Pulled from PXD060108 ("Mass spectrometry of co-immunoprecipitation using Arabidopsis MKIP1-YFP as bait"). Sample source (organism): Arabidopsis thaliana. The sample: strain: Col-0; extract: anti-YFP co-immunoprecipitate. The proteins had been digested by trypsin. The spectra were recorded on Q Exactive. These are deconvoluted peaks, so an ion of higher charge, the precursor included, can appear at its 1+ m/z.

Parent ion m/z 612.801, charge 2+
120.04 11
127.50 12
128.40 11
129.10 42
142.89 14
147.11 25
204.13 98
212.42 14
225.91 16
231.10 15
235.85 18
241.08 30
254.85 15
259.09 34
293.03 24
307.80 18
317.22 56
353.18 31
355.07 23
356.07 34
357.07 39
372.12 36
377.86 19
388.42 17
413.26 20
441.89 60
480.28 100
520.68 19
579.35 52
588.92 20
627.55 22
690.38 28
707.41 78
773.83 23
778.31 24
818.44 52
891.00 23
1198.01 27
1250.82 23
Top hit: EEMQQVYLGK
Estimated confidence: high
Modifications: none; Formula: C53H85N13O18S; Theoretical neutral mass: 1223.5856 Da; Matched intensity: 53%; Bond coverage: 7 of 9; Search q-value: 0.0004; Taxon: Arabidopsis thaliana; Order taken from the database: M3-Q4
Interpreted peaks: 129.10 y1-H2O | 147.11 y1 | 204.13 y2 | 231.10 a2 | 241.08 b2-H2O | 259.09 b2 | 317.22 y3 | 372.12 b3-H2O | 480.28 y4 | 579.35 y5 | 690.38 y6-NH3 | 707.41 y6 | 818.44 y7-NH3